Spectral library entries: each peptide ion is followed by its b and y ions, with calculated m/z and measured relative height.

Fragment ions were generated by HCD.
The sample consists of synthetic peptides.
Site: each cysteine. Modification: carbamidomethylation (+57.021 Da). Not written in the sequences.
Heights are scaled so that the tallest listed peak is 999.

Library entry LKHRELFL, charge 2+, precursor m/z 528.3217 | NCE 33
132.102	80	y1
242.186	110	b2
279.170	140	y2
332.698	50	b5^2+
389.240	150	b6^2+
407.732	260	y6^2+
462.774	290	b7^2+
471.780	320	y7^2+
535.346	20	b4
664.389	100	b5
677.398	150	y5
777.473	160	b6
814.457	999	y6
924.541	70	b7
942.552	110	y7

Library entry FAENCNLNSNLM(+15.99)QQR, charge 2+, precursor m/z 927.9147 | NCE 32
175.119	270	y1
219.113	450	b2
303.178	300	y2
348.155	160	b3
431.236	440	y3
462.198	190	b4
578.271	430	y4
622.229	120	b5
691.356	220	y5
736.272	70	b6
805.398	310	y6
849.356	100	b7
892.431	679	y7
963.399	20	b8
1006.473	999	y8
1119.557	370	y9
1233.600	370	y10
1393.631	200	y11
1507.674	100	y12
1636.717	30	y13

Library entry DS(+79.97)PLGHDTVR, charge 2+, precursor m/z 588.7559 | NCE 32
175.119	190	y1
274.187	30	y2
283.033	30	b2
314.164	70	y5^2+
342.675	130	y6^2+
375.235	210	y3
399.217	60	y7^2+
447.743	400	y8^2+
490.262	250	y4
627.321	280	y5
684.342	999	y6
797.426	430	y7
894.479	80	y8

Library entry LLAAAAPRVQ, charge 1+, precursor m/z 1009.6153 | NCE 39
147.076	221	y1
227.175	906	b2
246.145	337	y2
298.213	999	b3
369.250	709	b4
440.287	418	b5
499.299	430	y4
511.324	151	b6
570.336	116	y5
641.373	93	y6
712.410	58	y7
764.478	441	b8
783.447	70	y8
863.546	81	b9